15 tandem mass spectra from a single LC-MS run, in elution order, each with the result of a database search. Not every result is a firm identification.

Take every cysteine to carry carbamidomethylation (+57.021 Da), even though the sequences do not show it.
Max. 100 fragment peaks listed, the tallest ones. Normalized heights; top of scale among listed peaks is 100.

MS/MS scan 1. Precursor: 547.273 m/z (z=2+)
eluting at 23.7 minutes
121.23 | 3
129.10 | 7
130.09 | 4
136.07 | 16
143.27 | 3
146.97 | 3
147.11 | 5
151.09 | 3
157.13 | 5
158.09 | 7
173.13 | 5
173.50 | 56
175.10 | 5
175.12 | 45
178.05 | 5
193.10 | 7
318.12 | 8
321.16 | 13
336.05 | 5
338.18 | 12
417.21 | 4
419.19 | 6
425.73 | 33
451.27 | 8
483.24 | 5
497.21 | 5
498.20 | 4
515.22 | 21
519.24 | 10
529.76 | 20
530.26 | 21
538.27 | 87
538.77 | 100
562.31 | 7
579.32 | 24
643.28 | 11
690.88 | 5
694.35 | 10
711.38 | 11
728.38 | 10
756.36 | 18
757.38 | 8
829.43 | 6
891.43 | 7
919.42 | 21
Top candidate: QDRDQIYR
Probability correct: 0.99
Not ruled out: none in contention
Fragment ions: 136.07 -> imm(Y) | 158.09 -> y1-17 | 175.12 -> y1 | 321.16 -> y2-17 | 338.18 -> y2 | 417.21 -> y6-17^2 | 425.73 -> y6^2 | 451.27 -> y3 | 483.24 -> y7^2 | 497.21 -> b4-18 | 498.20 -> b4-17 | 515.22 -> b4 | 538.27 -> p-18^2 | 538.77 -> p-17^2 | 579.32 -> y4 | 643.28 -> b5 | 694.35 -> y5 | 756.36 -> b6 | 891.43 -> a7 | 919.42 -> b7

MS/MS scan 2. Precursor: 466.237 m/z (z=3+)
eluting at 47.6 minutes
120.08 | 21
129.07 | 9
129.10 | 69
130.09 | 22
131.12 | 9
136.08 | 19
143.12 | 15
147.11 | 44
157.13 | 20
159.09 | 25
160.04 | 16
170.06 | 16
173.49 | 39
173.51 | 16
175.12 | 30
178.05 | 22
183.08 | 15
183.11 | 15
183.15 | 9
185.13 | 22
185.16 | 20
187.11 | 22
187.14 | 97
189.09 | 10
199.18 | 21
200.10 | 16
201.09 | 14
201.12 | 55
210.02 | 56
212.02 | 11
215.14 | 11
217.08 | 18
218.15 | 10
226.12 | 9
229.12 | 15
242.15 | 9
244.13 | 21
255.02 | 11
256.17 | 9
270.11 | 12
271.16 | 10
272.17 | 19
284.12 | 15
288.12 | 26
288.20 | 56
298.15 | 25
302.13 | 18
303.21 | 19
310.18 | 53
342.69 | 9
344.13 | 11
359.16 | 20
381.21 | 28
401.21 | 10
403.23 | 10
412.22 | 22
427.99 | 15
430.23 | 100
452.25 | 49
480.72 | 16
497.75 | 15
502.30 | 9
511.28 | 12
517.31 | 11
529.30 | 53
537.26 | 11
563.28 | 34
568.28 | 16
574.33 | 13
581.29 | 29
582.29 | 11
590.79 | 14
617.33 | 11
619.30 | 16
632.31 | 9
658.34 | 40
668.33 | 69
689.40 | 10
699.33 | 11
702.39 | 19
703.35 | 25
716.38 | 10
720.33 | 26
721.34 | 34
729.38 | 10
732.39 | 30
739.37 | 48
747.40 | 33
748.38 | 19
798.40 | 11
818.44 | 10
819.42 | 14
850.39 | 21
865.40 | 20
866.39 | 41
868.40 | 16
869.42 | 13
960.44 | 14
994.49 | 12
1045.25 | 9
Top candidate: KN[Deamidated]SVVEASEAAYK
Probability correct: 0.98
Not ruled out: none in contention
Fragment ions: 129.10 -> y1-18 | 130.09 -> y1-17 | 136.08 -> imm(Y) | 147.11 -> y1 | 226.12 -> b2-18 | 244.13 -> b2 | 270.11 -> EAS-18 internal | 284.12 -> N[Deamidated]SV-18 internal | 288.12 -> EAS internal | 302.13 -> N[Deamidated]SV internal | 310.18 -> y2 | 359.16 -> ASEA internal | 381.21 -> y3 | 412.22 -> b4-18 | 430.23 -> b4 | 452.25 -> y4 | 511.28 -> b5-18 | 529.30 -> b5 | 563.28 -> y5-18 | 568.28 -> y11-18^2 | 581.29 -> y5 | 658.34 -> b6 | 668.33 -> y6 | 721.34 -> y7-18 | 729.38 -> b7 | 739.37 -> y7 | 798.40 -> b8-18 | 850.39 -> y8-18 | 868.40 -> y8

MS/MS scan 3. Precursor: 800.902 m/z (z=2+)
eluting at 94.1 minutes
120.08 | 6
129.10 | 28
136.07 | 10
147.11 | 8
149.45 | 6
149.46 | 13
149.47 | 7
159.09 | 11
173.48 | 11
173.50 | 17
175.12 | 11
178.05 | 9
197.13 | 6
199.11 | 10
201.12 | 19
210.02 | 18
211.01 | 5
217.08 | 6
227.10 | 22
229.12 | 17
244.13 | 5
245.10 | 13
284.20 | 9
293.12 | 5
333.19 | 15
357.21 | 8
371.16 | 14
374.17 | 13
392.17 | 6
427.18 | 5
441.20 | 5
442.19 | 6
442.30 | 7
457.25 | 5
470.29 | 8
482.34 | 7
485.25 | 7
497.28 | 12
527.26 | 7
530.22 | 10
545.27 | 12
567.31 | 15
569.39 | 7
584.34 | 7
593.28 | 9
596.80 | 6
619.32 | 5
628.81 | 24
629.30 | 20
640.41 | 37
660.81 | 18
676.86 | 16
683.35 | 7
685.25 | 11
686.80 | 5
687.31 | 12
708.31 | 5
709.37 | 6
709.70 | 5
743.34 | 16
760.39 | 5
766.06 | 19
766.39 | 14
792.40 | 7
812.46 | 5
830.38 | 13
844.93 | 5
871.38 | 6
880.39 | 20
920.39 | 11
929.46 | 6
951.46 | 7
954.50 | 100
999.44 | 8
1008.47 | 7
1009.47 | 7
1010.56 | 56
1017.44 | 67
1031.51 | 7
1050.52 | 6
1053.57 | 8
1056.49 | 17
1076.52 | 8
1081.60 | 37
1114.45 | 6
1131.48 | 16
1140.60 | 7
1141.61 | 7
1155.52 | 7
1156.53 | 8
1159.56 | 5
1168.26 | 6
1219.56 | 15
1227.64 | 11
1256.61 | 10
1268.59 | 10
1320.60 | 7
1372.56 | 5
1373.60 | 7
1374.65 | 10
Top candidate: PEFSSVPAQISPEGR
Probability correct: 0.99
Not ruled out: none in contention
Fragment ions: 120.08 -> imm(F) | 175.12 -> y1 | 199.11 -> a2 | 227.10 -> b2 | 371.16 -> SPEG internal | 374.17 -> b3 | 441.20 -> y4-17 | 527.26 -> y5-18 | 530.22 -> b5-18 | 545.27 -> y5 | 792.40 -> p-17^2 | 954.50 -> y9 | 1053.57 -> y10 | 1140.60 -> y11 | 1141.61 -> y11 13C | 1227.64 -> y12

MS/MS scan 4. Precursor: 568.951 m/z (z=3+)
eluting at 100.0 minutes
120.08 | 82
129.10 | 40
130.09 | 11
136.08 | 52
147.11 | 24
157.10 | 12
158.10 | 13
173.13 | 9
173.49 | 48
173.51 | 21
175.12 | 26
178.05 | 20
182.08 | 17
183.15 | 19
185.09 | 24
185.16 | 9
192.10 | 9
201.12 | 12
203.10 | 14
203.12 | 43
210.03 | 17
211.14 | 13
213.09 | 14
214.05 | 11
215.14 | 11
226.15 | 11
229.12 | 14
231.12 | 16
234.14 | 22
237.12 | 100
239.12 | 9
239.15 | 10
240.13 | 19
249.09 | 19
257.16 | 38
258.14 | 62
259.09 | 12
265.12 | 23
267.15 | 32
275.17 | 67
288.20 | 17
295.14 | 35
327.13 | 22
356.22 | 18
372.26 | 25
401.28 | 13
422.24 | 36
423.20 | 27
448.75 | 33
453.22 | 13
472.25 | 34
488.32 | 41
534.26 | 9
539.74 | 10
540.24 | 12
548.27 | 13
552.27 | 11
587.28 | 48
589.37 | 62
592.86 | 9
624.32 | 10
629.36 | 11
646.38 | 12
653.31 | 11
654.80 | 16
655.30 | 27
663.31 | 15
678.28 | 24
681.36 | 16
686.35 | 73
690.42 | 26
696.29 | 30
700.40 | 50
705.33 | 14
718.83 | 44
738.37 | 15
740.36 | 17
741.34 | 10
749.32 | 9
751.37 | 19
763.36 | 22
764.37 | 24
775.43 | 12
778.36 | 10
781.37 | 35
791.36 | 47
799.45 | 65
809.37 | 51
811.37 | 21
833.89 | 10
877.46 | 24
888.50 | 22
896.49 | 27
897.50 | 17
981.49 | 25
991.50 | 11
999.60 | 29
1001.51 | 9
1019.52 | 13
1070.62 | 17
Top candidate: ETNLESLPLVDTHSK with a sodium ion in place of a proton (+21.982 Da) (unlocalised)
Probability correct: 0.90
Not ruled out: none in contention
Fragment ions: 129.10 -> y1-18 | 130.09 -> y1-17 | 147.11 -> y1 | 203.10 -> a2 | 213.09 -> b2-18 | 234.14 -> y2 | 327.13 -> b3-18 | 448.75 -> y8^2 | 472.25 -> y4 | 587.28 -> y5 | 624.32 -> y11^2 | 678.28 -> b6-18 | 686.35 -> y6 | 696.29 -> b6 | 781.37 -> a7 | 791.36 -> b7-18 | 809.37 -> b7 | 896.49 -> y8 | 1001.51 -> b9-18 | 1019.52 -> b9

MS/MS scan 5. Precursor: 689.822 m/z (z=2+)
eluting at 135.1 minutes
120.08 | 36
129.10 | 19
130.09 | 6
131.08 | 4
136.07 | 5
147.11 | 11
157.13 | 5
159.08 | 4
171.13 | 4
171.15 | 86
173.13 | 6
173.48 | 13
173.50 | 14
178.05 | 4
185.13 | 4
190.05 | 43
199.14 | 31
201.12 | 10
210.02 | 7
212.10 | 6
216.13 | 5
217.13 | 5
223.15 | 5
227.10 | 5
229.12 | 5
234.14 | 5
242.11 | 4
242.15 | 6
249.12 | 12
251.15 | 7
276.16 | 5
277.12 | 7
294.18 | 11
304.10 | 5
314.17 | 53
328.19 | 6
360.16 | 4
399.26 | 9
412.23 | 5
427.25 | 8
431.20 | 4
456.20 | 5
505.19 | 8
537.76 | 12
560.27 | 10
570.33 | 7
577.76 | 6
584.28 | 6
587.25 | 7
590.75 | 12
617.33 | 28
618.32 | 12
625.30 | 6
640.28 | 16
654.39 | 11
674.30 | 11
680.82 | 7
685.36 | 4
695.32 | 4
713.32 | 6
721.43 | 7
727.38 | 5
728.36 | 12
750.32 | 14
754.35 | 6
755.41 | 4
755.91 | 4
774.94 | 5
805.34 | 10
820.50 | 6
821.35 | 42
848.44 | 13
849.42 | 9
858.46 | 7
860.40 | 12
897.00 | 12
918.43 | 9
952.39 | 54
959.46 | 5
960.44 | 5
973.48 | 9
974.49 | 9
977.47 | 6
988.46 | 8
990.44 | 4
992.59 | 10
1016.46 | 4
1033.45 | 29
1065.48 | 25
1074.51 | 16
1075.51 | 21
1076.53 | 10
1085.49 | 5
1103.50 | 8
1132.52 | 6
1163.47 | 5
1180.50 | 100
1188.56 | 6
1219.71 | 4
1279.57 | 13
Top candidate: no confident match

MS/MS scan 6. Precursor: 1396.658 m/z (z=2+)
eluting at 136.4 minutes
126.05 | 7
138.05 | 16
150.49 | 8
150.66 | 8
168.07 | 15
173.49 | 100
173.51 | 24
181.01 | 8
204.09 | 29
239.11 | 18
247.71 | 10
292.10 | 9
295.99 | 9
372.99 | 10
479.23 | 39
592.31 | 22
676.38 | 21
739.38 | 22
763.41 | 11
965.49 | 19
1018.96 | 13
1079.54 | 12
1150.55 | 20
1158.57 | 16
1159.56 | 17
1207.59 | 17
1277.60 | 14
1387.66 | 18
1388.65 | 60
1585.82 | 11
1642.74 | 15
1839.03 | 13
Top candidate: HTGPGILSMANAGPNTN[Deamidated]GSQFFICTAK
Probability correct: 0.85
Not ruled out: HTGPGILSMANAGPN[Deamidated]TNGSQFFICTAK 0.05
Fragment ions (top candidate): 239.11 -> b2 | 479.23 -> y4 | 592.31 -> y5 | 676.38 -> b7 | 739.38 -> y6 | 763.41 -> b8 | 965.49 -> b10 | 1018.96 -> b21-17^2 | 1079.54 -> b11 | 1150.55 -> b12 | 1158.57 -> y10 | 1159.56 -> y10 13C | 1207.59 -> b13 | 1277.60 -> y25^2 | 1387.66 -> p-18^2 | 1642.74 -> y15

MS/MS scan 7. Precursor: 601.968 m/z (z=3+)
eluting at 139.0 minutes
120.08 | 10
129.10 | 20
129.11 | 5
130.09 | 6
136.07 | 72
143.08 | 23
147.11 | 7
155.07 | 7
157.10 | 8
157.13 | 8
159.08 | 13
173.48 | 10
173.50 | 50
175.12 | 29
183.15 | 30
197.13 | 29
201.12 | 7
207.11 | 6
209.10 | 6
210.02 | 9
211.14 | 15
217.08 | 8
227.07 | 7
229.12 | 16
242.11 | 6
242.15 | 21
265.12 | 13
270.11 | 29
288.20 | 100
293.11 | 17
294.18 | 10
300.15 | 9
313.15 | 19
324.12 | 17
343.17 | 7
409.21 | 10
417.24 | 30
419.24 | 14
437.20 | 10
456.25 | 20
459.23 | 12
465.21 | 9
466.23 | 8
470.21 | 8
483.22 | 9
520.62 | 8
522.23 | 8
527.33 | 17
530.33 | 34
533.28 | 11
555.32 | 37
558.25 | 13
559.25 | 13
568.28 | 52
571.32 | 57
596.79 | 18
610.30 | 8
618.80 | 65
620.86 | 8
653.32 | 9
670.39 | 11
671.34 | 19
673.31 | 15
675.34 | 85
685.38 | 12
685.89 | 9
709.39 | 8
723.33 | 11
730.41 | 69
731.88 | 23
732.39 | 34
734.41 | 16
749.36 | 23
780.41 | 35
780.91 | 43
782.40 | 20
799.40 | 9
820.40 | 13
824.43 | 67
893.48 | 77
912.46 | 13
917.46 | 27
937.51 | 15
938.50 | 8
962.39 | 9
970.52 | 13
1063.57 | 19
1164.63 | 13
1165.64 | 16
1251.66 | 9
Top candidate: not identified

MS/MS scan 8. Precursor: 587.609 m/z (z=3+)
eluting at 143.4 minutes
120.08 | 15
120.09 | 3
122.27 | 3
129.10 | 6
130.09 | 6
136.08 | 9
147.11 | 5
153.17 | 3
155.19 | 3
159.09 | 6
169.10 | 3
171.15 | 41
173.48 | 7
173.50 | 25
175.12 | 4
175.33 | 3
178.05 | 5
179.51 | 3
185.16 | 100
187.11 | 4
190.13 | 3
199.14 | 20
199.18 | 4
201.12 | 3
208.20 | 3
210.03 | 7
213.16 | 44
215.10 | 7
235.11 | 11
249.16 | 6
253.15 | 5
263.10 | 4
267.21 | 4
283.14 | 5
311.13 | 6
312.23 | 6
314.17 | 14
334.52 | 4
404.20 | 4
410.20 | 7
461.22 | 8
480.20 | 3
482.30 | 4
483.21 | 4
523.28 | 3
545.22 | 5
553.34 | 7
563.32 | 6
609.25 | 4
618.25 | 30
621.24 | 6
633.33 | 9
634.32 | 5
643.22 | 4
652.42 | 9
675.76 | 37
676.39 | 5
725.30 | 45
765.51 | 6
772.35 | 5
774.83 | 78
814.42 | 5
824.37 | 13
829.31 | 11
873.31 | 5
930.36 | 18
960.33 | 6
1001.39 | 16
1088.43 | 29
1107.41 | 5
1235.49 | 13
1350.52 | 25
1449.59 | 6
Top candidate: not identified

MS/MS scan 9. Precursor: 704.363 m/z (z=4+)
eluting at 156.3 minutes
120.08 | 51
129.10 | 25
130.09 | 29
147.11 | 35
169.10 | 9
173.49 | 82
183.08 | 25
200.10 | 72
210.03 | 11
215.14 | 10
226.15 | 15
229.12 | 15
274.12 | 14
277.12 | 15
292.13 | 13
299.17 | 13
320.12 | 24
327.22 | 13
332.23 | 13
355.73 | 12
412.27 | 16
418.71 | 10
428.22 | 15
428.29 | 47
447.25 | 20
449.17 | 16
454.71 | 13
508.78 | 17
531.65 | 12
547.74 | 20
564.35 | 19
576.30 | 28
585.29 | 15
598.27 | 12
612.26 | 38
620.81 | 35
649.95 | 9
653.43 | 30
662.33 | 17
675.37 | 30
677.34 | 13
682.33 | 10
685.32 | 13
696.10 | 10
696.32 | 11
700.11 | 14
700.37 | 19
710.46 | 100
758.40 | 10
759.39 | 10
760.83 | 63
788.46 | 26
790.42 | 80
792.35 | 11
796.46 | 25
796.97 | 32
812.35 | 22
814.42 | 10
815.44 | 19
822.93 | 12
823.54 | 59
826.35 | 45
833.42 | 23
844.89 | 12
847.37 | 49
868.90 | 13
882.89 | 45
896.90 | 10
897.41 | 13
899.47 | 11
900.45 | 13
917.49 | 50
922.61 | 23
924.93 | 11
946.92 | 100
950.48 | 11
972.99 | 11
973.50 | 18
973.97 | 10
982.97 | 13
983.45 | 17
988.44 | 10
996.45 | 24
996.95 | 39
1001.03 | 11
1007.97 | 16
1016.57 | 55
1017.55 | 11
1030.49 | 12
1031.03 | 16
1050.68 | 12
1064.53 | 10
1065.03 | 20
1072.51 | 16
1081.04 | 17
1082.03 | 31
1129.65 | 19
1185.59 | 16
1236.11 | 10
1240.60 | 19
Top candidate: AQVEIITDGEEPAEMIQVLGPKPALK and a calcium ion in place of two protons (+37.947 Da), position not fixed by the fragments
Probability correct: 0.90
Not ruled out: none in contention
Fragment ions: 129.10 -> y1-18 | 130.09 -> y1-17 | 147.11 -> y1 | 183.08 -> b2-17 | 200.10 -> b2 | 299.17 -> b3 | 327.22 -> y6^2 | 355.73 -> y7^2 | 412.27 -> y8^2 | 428.22 -> b4 | 428.29 -> y4 | 653.43 -> y6 | 700.11 -> p-17^4 | 700.37 -> p-17^4 13C | 710.46 -> y7 | 796.46 -> y15^2 | 796.97 -> y15^2 13C | 823.54 -> y8 | 922.61 -> y9 | 972.99 -> y18^2 | 1030.49 -> y19^2 | 1050.68 -> y10 | 1072.51 -> y20-17^2 | 1081.04 -> y20^2 | 1185.59 -> b22-17^2

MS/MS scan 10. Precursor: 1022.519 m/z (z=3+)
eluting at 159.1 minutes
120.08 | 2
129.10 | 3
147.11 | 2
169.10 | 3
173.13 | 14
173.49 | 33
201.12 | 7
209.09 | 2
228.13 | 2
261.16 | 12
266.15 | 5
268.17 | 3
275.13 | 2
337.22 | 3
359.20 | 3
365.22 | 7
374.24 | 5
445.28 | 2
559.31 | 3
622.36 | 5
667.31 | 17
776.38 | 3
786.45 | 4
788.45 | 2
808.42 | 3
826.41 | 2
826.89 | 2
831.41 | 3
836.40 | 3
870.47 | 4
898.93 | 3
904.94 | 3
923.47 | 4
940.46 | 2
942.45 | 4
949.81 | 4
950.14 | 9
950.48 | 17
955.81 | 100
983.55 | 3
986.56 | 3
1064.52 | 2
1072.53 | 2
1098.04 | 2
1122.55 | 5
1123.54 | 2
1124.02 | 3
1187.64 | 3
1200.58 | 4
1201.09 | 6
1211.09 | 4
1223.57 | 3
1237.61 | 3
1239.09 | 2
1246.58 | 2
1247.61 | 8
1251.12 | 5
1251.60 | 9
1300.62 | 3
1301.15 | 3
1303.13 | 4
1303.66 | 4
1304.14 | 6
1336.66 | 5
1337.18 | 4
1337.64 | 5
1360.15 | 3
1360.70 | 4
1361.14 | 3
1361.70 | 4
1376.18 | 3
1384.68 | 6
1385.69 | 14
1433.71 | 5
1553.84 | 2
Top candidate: TVPPAVTGVTFLSGGQSEEEASINLNAINK and a sodium ion in place of a proton (+21.982 Da), position not fixed by the fragments
Probability correct: 0.40
Not ruled out: something else 0.60
Fragment ions: 120.08 -> imm(F) | 129.10 -> y1-18 | 147.11 -> y1 | 173.13 -> a2 | 201.12 -> b2 | 261.16 -> y2 | 374.24 -> y3 | 445.28 -> y4 | 559.31 -> y5 | 786.45 -> y7 | 955.81 -> y28^3 | 986.56 -> y9 | 1122.55 -> y21^2 | 1200.58 -> y23^2 | 1251.12 -> y24^2 | 1300.62 -> y25^2 | 1337.64 -> y12 | 1376.18 -> y27-17^2 | 1384.68 -> y27^2

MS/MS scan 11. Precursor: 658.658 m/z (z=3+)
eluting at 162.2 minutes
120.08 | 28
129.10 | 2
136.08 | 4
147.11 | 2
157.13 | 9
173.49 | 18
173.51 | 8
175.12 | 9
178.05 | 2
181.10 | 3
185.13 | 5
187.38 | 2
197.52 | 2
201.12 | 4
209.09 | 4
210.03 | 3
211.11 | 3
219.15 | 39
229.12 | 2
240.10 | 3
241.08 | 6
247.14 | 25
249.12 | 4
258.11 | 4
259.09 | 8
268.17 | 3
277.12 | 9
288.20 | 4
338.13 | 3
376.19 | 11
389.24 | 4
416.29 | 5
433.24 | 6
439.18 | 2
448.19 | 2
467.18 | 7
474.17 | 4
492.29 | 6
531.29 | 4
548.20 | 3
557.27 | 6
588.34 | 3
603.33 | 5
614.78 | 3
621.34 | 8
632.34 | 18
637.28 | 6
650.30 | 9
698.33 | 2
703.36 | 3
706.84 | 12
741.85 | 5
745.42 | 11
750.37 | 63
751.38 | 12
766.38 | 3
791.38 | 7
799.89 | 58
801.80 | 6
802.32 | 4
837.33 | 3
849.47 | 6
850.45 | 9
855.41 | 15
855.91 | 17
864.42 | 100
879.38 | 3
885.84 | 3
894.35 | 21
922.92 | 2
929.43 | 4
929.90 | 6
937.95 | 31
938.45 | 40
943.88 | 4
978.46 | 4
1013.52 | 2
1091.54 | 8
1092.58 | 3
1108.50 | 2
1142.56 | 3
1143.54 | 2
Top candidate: VFEVSLADLQNDEVAFR with a sodium ion in place of a proton (+21.982 Da) (unlocalised)
Probability correct: 0.90
Not ruled out: none in contention
Fragment ions: 120.08 -> imm(F) | 157.13 -> LA-28 internal | 175.12 -> y1 | 185.13 -> LA internal | 201.12 -> SL internal | 211.11 -> EV-18 internal | 219.15 -> a2 | 229.12 -> EV internal | 247.14 -> b2 | 249.12 -> FE-28 internal | 277.12 -> FE internal | 376.19 -> b3 | 492.29 -> y4 | 603.33 -> y5-18 | 614.78 -> y10^2 | 621.34 -> y5 | 650.30 -> y11^2 | 698.33 -> y12-17^2 | 706.84 -> y12^2 | 741.85 -> y13-17^2 | 750.37 -> y13^2 | 791.38 -> y14-17^2 | 799.89 -> y14^2 | 855.41 -> y15-18^2 | 855.91 -> y15-17^2 | 864.42 -> y15^2 | 929.43 -> y16-17^2 | 937.95 -> y16^2 | 938.45 -> y16^2 13C | 978.46 -> y8 | 1091.54 -> y9

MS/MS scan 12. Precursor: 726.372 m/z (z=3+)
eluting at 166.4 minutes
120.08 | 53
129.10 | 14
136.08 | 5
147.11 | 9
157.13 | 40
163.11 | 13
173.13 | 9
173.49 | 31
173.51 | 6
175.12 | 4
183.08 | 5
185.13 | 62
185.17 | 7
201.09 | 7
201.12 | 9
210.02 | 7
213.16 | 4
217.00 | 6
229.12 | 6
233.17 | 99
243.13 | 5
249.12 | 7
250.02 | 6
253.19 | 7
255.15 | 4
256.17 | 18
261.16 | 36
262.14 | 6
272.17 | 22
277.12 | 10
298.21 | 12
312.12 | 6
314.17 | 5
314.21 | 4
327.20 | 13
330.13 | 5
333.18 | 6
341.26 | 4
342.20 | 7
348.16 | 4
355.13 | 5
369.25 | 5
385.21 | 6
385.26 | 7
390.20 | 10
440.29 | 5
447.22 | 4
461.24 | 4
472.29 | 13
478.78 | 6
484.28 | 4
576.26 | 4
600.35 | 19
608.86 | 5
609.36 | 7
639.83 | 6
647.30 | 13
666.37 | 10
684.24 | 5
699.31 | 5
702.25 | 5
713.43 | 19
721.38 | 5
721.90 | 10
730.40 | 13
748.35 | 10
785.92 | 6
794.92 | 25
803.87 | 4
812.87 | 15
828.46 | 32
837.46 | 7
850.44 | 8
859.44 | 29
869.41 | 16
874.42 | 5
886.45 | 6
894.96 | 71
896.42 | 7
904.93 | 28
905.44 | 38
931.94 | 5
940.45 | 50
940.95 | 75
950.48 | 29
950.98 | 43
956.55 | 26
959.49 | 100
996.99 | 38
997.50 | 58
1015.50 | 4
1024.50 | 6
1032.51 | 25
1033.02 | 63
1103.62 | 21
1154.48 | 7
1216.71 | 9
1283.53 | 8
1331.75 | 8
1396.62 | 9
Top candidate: IAIAALEVLEEENLAENADK with a sodium ion in place of a proton (+21.982 Da); the site is not settled
Probability correct: 0.90
Not ruled out: none in contention
Fragment ions: 129.10 -> y1-18 | 147.11 -> y1 | 157.13 -> a2 | 185.13 -> b2 | 256.17 -> AIA internal | 262.14 -> y2 | 298.21 -> b3 | 314.17 -> ALE internal | 327.20 -> AIAA internal | 333.18 -> y3 | 341.26 -> a4 | 342.20 -> LEV internal | 369.25 -> b4 | 385.21 -> AALE internal | 440.29 -> b5 | 447.22 -> y4 | 576.26 -> y5 | 647.30 -> y6 | 748.35 -> y13^2 | 803.87 -> y14-18^2 | 812.87 -> y14^2 | 869.41 -> y15^2 | 874.42 -> y8 | 896.42 -> y16-17^2 | 904.93 -> y16^2 | 905.44 -> y16^2 13C | 931.94 -> y17-17^2 | 940.45 -> y17^2 | 940.95 -> y17^2 13C | 996.99 -> y18^2 | 997.50 -> y18^2 13C | 1032.51 -> y19^2 | 1154.48 -> y10 | 1283.53 -> y11 | 1396.62 -> y12

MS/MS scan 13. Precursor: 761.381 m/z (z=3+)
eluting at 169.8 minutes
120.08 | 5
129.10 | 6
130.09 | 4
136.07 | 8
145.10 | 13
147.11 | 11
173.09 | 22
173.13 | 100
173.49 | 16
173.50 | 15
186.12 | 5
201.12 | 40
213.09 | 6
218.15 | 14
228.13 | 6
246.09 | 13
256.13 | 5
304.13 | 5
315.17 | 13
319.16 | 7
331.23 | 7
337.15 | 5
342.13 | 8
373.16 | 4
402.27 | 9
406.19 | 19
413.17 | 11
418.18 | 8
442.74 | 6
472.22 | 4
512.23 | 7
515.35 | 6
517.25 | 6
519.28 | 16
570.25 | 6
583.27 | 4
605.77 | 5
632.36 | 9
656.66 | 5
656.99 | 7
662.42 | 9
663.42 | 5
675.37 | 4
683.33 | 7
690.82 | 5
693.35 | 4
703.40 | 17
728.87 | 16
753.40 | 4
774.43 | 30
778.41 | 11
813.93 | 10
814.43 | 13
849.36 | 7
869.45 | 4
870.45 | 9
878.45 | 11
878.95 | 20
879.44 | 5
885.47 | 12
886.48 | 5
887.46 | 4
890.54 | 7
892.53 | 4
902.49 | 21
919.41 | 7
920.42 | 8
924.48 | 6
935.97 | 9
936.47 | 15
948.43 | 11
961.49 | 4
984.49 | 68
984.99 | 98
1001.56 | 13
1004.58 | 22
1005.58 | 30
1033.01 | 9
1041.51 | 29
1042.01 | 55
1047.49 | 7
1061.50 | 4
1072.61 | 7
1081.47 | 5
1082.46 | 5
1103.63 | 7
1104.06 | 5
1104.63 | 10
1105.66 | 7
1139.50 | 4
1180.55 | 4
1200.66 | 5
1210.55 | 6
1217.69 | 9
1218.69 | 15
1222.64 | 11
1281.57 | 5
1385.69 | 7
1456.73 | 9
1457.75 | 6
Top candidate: unidentified

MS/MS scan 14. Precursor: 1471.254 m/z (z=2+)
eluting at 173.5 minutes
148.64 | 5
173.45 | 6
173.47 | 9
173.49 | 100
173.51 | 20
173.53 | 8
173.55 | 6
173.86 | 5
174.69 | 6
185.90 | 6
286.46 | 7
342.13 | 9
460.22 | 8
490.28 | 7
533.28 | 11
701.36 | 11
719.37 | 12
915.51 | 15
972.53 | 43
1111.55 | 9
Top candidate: SVSGFQLPEDPSQPCILIGPGTGIAPFR at M+1
Probability correct: 0.60
Not ruled out: something else 0.40
Fragment ions: 342.13 -> PED internal | 460.22 -> b5-18 | 490.28 -> y4 | 701.36 -> b7-18 | 719.37 -> b7 | 915.51 -> y9 | 972.53 -> y10 | 1111.55 -> y21^2

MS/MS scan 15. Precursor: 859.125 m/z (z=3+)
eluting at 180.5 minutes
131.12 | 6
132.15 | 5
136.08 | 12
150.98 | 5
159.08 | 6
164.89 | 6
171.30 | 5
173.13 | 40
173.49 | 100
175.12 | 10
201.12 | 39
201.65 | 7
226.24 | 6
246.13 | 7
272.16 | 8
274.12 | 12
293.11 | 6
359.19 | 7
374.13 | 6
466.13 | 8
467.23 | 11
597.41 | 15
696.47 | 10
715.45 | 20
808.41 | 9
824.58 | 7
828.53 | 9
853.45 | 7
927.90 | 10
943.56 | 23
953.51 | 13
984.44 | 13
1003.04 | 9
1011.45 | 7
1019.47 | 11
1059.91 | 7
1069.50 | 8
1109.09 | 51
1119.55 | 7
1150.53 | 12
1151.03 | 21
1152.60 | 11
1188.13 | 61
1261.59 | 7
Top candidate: TVASPDVTVEAAVEQIDIGGVTLLR with a sodium ion in place of a proton (+21.982 Da) (unlocalised)
Probability correct: 0.40
Not ruled out: something else 0.60
Fragment ions: 159.08 -> AS internal | 173.13 -> a2 | 175.12 -> y1 | 201.12 -> b2 | 272.16 -> b3 | 359.19 -> b4 | 715.45 -> y7 | 828.53 -> y8 | 853.45 -> y16^2 | 943.56 -> y9 | 953.51 -> y18^2 | 1003.04 -> y19^2 | 1109.09 -> y21^2 | 1152.60 -> y22^2 | 1188.13 -> y23^2

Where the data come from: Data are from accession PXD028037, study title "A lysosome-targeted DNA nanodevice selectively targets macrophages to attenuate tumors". Species: Mus musculus. The peptides come from proteins digested with trypsin. Measured on Orbitrap Fusion Lumos (HCD).